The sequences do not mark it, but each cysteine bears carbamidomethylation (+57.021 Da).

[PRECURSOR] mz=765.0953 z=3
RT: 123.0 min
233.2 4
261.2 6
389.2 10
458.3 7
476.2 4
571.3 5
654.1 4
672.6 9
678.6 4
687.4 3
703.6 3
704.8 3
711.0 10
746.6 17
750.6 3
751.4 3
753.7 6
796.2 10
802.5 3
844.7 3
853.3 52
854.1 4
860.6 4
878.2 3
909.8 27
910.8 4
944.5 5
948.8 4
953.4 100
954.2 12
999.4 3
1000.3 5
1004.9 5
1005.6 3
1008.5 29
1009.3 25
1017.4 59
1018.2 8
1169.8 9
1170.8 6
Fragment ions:
  860.6 y8
  1169.8 y11
  654.1 y12^2
  746.6 y14^2
  796.2 y15^2
  853.3 y16^2
  909.8 y17^2
  953.4 y18^2
  1017.4 y19^2
  678.6 y19^3
  261.2 b2
  389.2 b3
  476.2 b4
  802.5 b7
  687.4 y6-17
  672.6 y19-18^3
  458.3 b4-18
  571.3 b5-18
  233.2 a2
  1008.5 y19-18^2 or y19-17^2
  1170.8 y11 iso1
Best candidate: (+26)-YAQSLNVNAHPVIVGPITFVK, 0.85; or another sequence or form, 0.15
Calculated monoisotopic mass: 2292.2630 Da
Precursor error: +0.4 ppm
Cleavages seen: 9 of 20
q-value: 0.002
Protein match: 5-methyltetrahydropteroyltriglutamate--homocysteine methyltransferase (metE, A6QE38)
Location: 143-163

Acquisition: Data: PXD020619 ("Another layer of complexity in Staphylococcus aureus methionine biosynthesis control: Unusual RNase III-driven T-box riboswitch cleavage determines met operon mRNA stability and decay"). Taxonomy: Staphylococcus aureus subsp. aureus str. Newman. The proteins were cleaved with trypsin. Fragmentation method: CID. Low-resolution MS/MS; allow 0.5 m/z on fragment masses.